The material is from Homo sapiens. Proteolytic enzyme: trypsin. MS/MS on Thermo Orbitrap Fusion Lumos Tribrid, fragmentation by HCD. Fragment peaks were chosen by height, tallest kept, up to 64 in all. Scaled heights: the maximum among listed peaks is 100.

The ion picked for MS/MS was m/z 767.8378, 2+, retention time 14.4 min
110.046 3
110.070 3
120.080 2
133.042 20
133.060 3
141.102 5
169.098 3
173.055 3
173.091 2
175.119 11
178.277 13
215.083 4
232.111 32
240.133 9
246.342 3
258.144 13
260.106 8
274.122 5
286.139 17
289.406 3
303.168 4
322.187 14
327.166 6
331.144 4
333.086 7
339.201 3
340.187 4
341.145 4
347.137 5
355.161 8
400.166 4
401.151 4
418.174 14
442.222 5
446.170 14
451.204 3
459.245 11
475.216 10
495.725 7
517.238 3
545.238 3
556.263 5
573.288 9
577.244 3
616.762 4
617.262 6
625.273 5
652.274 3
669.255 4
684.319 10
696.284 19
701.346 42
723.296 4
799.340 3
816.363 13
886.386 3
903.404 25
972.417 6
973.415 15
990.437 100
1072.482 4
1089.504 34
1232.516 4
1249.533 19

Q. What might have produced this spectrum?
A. N(deam)GIC(cam)VSSDQNHFR
Match confidence: 98%

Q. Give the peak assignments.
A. 110.070 imm H, 120.080 imm F, 133.042 imm C(cam), 173.055 b_2, 175.119 y_1, 232.111 int C(cam)V-CO, 258.144 a_3, 260.106 int C(cam)V, 274.122 int IC(cam), 286.139 b_3, 322.187 y_2, 331.144 int GIC(cam), 347.137 int C(cam)VS, 418.174 a_4, 442.222 y_3-NH3, 446.170 b_4, 459.245 y_3, 495.725 y_8++, 545.238 b_5, 556.263 y_4-NH3, 573.288 y_4, 616.762 y_10-NH3++, 617.262 y_10-NH3++ iso1, 625.273 y_10++, 684.319 y_5-NH3, 701.346 y_5, 799.340 y_6-NH3, 886.386 y_7-NH3, 903.404 y_7, 973.415 y_8-NH3, 990.437 y_8, 1072.482 y_9-NH3, 1089.504 y_9, 1232.516 y_10-NH3, 1249.533 y_10

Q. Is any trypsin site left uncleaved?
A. Count: 0.

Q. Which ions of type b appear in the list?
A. b2, b3, b4 and b5.

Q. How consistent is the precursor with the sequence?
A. With a calculated m/z of 767.8388, the error comes to -1.3 ppm.